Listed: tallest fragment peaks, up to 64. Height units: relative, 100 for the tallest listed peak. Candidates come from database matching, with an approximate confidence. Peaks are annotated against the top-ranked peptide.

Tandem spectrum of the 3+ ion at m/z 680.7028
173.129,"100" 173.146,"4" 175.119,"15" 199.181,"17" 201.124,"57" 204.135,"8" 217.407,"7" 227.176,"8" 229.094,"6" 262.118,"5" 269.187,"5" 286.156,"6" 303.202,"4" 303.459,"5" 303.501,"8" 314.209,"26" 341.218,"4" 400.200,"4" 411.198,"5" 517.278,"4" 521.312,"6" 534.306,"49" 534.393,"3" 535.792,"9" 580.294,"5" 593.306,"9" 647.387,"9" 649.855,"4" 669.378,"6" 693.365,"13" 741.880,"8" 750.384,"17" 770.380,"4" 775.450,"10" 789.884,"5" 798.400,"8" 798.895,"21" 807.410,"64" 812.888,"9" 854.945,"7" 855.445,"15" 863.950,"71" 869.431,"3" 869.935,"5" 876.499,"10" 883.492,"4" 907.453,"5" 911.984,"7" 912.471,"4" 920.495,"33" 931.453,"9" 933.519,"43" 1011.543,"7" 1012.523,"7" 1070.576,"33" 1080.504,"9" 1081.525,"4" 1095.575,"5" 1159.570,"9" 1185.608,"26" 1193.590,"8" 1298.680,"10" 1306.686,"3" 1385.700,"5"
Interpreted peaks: [(175.119, "y(1) +R"), (534.306, "y(4) +PYV"), (647.387, "y(5) +L"), (775.450, "y(6) +Q"), (876.499, "y(7) +T"), (933.519, "y(8) +G"), (1070.576, "y(9) +H"), (535.792, "y(9)^2"), (1185.608, "y(10) +D"), (593.306, "y(10)^2"), (1298.680, "y(11) +L"), (649.855, "y(11)^2"), (693.365, "y(12)^2 +S"), (750.384, "y(13)^2 +N"), (807.410, "y(14)^2 +N"), (863.950, "y(15)^2 +I"), (920.495, "y(16)^2 +I"), (201.124, "b(2) +SL"), (314.209, "b(3) +I"), (517.278, "y(4)-NH3"), (741.880, "y(13)-NH3^2"), (798.400, "y(14)-H2O^2"), (798.895, "y(14)-NH3^2"), (854.945, "y(15)-H2O^2"), (855.445, "y(15)-NH3^2"), (911.984, "y(16)-NH3^2"), (173.129, "a(2)"), (199.181, "internal LI-CO"), (227.176, "internal LI"), (229.094, "internal NN"), (341.218, "internal IIN")]
Possible peptides:
1. SLIINNSLDHGTQLPYVR (confident, 99%)
Mods: none | Molecular formula: C90H146N26O28 | Calculated monoisotopic mass: 2039.0800 Da | Error: +3.2 ppm | Share of listed intensity explained: 79% | Bonds covered: 14 of 17 | Organism: Drosophila melanogaster | Order not shown by the fragments: S1-L2, P15-V17

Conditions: The analysed material came from Drosophila melanogaster. Sample conditions: material: cultured cells; medium: Schneider's Drosophila medium; time: 48 h. Peptides were produced with trypsin as the protease. The mass spectrometer used was Q Exactive HF, with HCD as the fragmentation method.